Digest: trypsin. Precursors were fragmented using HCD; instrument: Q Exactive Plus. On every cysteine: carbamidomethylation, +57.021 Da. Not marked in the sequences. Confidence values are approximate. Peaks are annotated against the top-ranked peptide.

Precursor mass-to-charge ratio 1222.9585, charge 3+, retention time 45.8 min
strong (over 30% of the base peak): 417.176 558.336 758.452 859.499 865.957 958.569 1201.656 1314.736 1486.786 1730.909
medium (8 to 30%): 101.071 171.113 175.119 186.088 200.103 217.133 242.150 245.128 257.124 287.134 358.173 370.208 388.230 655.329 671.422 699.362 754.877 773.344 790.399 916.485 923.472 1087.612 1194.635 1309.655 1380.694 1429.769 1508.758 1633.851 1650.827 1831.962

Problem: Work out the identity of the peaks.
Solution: 175.119 y1+ +R; 388.230 y3+ +NV; 558.336 y5+ +GL; 671.422 y6+ +L; 758.452 y7+ +S; 859.499 y8+ +T; 958.569 y9+ +V; 1087.612 y10+ +E; 1201.656 y11+ +N; 1314.736 y12+ +L; 1429.769 y13+ +D; 1486.786 y14+ +G; 1633.851 y15+ +F; 1730.909 y16+ +P; 865.957 y16++; 1831.962 y17+ +T; 916.485 y17++; 171.113 b2+ +LG; 242.150 b3+ +A; 370.208 b4+ +Q; 923.472 b9+; 1194.635 b12+ +TGL; 1309.655 b13+ +D; 655.329 b13++; 1380.694 b14+ +A; 1508.758 b15+ +Q; 754.877 b15++; 790.399 b16++ +A; 1650.827 b17+ +A; 186.088 internal GQ; 200.103 internal AQ; 217.133 internal PF-CO; 245.128 internal PF; 257.124 internal GAQ; 287.134 internal GQT; 358.173 internal AGQT; 417.176 internal PFGD; 101.071 Imm-Q

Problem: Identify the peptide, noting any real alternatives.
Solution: LGAQIM[Oxidation]GVHTGLDAQAAGQTPFGDLNEVTSLGLNVR 98%

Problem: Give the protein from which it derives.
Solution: 3-hexulose-6-phosphate synthase (A1356_22065, A0A177NEM2, Methylomonas koyamae), residues 129 to 164 (other genes whose proteins hold it: 1).

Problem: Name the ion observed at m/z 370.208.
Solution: Assignment for m/z 370.208: b4+, i.e. the first 4 residues (LGAQ), charge 1+.